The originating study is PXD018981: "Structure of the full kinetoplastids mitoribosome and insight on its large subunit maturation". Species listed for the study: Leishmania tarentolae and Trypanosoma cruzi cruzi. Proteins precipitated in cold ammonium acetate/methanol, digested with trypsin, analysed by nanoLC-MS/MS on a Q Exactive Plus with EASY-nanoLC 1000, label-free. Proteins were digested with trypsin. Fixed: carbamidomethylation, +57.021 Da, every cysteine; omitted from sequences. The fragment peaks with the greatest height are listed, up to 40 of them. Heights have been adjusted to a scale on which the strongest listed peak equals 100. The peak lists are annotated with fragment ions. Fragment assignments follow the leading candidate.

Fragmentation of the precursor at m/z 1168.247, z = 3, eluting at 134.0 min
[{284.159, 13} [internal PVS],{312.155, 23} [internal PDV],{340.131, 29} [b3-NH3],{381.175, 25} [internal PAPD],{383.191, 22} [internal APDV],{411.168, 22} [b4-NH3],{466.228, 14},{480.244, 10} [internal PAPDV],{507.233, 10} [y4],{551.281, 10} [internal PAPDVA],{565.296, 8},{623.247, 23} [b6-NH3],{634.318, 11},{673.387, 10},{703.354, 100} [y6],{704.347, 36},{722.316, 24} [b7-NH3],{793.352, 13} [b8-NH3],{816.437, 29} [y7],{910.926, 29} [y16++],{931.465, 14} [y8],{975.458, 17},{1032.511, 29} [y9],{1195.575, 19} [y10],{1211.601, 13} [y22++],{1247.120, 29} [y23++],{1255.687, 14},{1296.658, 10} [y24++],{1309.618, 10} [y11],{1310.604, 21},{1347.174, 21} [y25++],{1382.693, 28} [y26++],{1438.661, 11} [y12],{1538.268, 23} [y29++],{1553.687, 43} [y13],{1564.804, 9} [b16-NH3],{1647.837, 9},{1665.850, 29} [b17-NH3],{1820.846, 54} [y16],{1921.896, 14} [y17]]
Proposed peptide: QMPAPDVATVAATSKLTPAVN(+0.98)ENYTDIPVSNMR
Chance of being right: 0.95
Lower-ranked matches: QMPAPDVATVAATSKLTPAVNEN(+0.98)YTDIPVSNMR (prob. 0.05)
These differ only in where the modification sits.
Modified residues: deamidation on N21
Chemical formula: C150H244N40O52S2
Monoisotopic mass: 3501.7120 Da
Bond coverage: 17 of 32